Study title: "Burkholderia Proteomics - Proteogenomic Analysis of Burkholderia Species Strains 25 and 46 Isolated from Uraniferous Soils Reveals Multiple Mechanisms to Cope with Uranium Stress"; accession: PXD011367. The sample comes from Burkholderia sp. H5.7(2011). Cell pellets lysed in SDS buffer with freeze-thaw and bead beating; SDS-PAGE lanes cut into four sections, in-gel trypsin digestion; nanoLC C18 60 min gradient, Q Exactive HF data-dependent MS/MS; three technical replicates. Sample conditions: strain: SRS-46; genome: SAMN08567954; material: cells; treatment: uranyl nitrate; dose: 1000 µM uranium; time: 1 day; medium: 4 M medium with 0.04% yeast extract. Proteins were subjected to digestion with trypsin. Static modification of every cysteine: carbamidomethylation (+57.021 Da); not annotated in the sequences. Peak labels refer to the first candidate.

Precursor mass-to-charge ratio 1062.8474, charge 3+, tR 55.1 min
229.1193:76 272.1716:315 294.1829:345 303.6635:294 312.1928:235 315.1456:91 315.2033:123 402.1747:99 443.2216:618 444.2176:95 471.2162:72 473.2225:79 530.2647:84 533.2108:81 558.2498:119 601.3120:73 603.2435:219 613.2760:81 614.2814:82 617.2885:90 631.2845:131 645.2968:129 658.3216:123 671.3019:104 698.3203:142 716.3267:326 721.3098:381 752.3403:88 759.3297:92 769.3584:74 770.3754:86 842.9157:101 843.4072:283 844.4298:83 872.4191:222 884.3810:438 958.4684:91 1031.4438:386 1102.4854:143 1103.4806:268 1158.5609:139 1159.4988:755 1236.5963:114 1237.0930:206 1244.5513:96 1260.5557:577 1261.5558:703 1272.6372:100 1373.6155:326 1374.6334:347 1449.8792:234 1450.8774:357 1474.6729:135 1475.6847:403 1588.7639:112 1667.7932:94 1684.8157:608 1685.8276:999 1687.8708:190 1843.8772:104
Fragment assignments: 1685.8276 y14 M+1, 1159.4988 y9, 1261.5558 y10 M+1, 443.2216 y3, 1684.8157 y14, 1260.5557 y10, 884.3810 y6, 1031.4438 y7, 721.3098 y5, 294.1829 internal PLT-H2O, 716.3267 b7, 1373.6155 y11, 312.1928 internal PLT, 872.4191 b9, 1102.4854 y8, 698.3203 b7-H2O, 1474.6729 y12, 645.2968 b6, 558.2498 y4, 842.9157 y14^2, 1667.7932 y14-NH3, 315.1456 internal WQ, 844.4298 a9, 229.1193 b2
Peptide candidates:
#1 IDDGPFAGVSWQASAPLTLTGAFYYDHMR: high
Mods: none
Molecular formula: C146H208N36O43S
Calculated monoisotopic mass: 3185.4917 Da
Mass error: +9.0 ppm
Intensity explained: 59%
Bond coverage: 15 of 28
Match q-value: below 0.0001
From protein: Porin (WI38_18550, A0A102LIR4)
Residues: 280-308
Measured neutral mass: 3185.520 Da